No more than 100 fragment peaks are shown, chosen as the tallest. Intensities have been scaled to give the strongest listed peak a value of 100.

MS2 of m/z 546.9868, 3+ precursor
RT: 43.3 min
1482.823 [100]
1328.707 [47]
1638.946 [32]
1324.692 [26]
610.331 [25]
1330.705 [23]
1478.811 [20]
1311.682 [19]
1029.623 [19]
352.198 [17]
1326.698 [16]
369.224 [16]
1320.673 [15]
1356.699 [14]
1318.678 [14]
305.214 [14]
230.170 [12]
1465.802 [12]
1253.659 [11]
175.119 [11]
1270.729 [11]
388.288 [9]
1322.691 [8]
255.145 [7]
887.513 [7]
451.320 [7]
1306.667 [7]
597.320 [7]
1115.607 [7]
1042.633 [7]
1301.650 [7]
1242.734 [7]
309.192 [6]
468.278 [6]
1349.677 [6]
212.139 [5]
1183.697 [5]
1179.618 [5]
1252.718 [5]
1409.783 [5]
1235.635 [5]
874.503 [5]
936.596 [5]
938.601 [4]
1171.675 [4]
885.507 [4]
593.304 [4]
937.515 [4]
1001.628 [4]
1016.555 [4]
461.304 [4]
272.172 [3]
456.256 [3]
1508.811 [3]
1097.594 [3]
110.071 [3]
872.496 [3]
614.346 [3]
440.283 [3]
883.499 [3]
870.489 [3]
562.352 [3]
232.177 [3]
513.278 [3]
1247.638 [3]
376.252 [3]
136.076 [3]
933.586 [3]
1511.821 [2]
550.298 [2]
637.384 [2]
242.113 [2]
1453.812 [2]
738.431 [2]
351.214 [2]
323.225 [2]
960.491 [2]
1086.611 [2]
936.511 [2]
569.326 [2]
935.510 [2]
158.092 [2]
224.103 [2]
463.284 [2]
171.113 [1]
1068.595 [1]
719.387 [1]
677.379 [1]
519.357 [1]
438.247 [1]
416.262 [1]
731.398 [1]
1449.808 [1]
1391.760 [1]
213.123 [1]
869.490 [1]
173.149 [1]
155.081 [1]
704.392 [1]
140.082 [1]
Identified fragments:
175.119  y1 +R
272.172  y2 +P
369.224  y3 +P
456.256  y4 +S
513.278  y5 +G
610.331  y6 +P
1042.633  y7 +K(tmtpro)
1171.675  y8 +E
468.278  b1 +(tmtpro)-Y
597.320  b2 +E
1029.623  b3 +K(tmtpro)
1183.697  b5 +PG
1270.729  b6 +S
158.092  y1-NH3
255.145  y2-NH3
351.214  y3-H2O
352.198  y3-NH3
438.247  y4-H2O
593.304  y6-NH3
1252.718  b6-H2O
440.283  a1
569.326  a2
1001.628  a3
1242.734  a6
1638.946  parent
224.103  internal-PGS-H2O
242.113  internal-PGS
136.076  imm Y
305.214  intact tag
Proposed sequence: (tmtpro)-YEK(tmtpro)PGSPPR (99%)
Molecular formula: C62[13C]14H121N15[15N]4O20
Calculated monoisotopic mass: 1637.9386 Da
Share of listed intensity explained: 30%
Bond coverage: 8 of 8
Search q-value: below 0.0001
Protein match: Fibronectin (Fn1, P11276)
Protein positions: 2027-2035
Observed mass: 1637.939 Da
Stretches of unproven order: none

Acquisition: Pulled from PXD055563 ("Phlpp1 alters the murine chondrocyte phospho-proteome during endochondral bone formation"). The origin of the sample is Mus musculus. The sample: material: chondrocytes; extract: total protein (unenriched); fraction: 09. Proteolysis: trypsin. Mass spectrometer: Orbitrap Fusion Lumos.